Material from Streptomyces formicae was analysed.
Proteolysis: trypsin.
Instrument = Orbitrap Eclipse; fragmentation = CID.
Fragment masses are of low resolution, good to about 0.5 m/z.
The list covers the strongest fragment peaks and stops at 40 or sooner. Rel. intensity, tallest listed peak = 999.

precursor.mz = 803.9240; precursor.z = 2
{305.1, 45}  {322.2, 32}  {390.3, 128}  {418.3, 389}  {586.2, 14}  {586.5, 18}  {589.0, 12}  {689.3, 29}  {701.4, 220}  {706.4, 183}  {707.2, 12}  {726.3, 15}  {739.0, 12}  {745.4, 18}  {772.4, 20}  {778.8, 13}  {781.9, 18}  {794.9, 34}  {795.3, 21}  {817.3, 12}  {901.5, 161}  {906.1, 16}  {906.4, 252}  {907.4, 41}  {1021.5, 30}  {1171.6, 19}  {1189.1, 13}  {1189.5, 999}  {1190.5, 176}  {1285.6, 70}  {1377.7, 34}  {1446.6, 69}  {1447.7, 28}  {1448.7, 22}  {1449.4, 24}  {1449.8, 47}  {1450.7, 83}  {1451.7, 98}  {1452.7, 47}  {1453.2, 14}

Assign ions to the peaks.
y(11) at 1189.5; b(1) at 418.3; y(8) at 906.4; b(4) at 701.4; y(6) at 706.4; y(11) 13C at 1190.5; b(6) at 901.5; a(1) at 390.3; b(10) at 1285.6; y(2)-NH3 at 305.1; y(8) 13C at 907.4; parent-H2O^2 at 794.9; y(2) at 322.2; y(9) at 1021.5; y(6)-NH3 at 689.3; b(5) at 772.4

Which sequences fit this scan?
[TMTpro]-IPADAEPASEFR (confidence 99%)

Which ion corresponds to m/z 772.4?
The peak at m/z 772.4 is b(5): the first 5 residues (IPADA), charge 1+.